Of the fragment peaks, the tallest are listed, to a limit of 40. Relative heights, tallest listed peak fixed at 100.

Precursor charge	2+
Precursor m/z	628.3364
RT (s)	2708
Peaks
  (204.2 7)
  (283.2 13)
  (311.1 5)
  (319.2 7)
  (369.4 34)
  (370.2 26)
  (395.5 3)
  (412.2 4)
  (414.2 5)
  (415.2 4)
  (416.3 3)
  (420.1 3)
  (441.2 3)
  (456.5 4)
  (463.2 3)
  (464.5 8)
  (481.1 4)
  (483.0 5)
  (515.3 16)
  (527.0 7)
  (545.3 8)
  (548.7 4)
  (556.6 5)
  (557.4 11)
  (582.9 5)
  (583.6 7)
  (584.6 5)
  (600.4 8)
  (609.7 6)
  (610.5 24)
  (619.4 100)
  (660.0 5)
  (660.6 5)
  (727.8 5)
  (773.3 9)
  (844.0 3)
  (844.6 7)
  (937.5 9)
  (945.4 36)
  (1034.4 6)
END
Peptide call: FYTAIDLLDGK
Posterior probability: 99%
Chemical formula: C59H90N12O18; Bonds covered: 6 of 10; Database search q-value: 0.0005; Taxon: Anaerotignum neopropionicum
Labelled peaks:
prec-H2O 2+	619.4
y_9	945.4
a_2	283.2
b_8	937.5
y_7	773.3
y_5	545.3
y_8	844.6
y_3	319.2
y_2	204.2
b_9-H2O	1034.4
b_2	311.1
b_3	412.2

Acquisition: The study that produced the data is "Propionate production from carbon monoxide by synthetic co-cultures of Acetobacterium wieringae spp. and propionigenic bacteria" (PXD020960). Organisms in this study: Acetobacterium wieringae and Anaerotignum neopropionicum DSM 3847. Cell pellets lysed in SDS buffer with sonication; 60 µg protein run shortly on SDS-PAGE, lane cut into four slices, reduced, alkylated, in-gel trypsin digested, C18 cleanup; nanoLC C18 reversed phase, LTQ-Orbitrap XL positive mode, data-dependent CID MS/MS, label-free quantitation. Recorded for this sample: strain: Acetobacterium wieringae strain JM + Anaerotignum neopropionicum DSM 3847; material: cell pellet; treatment: carbon monoxide with 20 mM acetate; medium: basal medium with 1 mM formate, 0.1 g/L yeast extract, 20 mM acetate, CO/N2/CO2 (50:30:20) headspace; time: day 15; extract: SDS lysate, in-gel trypsin digest; fraction: gel slice 3. The digesting enzyme was trypsin. Acquired with CID fragmentation. Fragments were measured at unit resolution, so match them within 0.5 m/z.